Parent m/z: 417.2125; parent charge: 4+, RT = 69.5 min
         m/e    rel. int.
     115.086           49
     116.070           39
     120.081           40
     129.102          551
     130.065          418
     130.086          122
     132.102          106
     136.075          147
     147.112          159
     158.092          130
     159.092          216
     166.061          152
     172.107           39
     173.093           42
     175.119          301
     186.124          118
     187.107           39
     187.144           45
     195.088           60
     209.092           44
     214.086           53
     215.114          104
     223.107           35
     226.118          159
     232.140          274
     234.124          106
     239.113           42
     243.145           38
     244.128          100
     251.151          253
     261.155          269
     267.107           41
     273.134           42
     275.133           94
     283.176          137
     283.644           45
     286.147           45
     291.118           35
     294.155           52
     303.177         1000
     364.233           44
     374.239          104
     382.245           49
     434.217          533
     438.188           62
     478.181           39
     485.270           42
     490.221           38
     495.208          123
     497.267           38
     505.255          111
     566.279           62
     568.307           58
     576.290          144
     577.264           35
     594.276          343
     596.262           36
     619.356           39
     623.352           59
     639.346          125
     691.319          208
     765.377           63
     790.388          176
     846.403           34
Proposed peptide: NWHGVPGKVDAAMAGR, very strong
Formula: C72H112N24O20S; Precursor error: +0.2 ppm; Explained intensity: 51%; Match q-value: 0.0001; Observed mass: 1664.821 Da; Residues the ladder does not order: N1-H3, P6-K8, V9-D10
Fragment annotation: 303.177 [y3]; 434.217 [y4]; 594.276 [b5]; 175.119 [y1]; 232.140 [y2]; 159.092 [immonium W]; 790.388 [y8]; 576.290 [y6]; 283.176 [internal-PGK]; 158.092 [y1-NH3]; 495.208 [b4]; 186.124 [internal-GK]; 505.255 [y5]; 215.114 [y2-NH3]; 566.279 [a5]; 438.188 [b3]; 195.088 [internal-HG]; 568.307 [internal-PGKVDA]; 294.155 [internal-HGV]; 382.245 [internal-VPGK]; 286.147 [y3-NH3]; 273.134 [a2]; 478.181 [b4-NH3]; 497.267 [internal-PGKVD]

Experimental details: The digest was prepared with trypsin. Source instrument: Q Exactive Plus.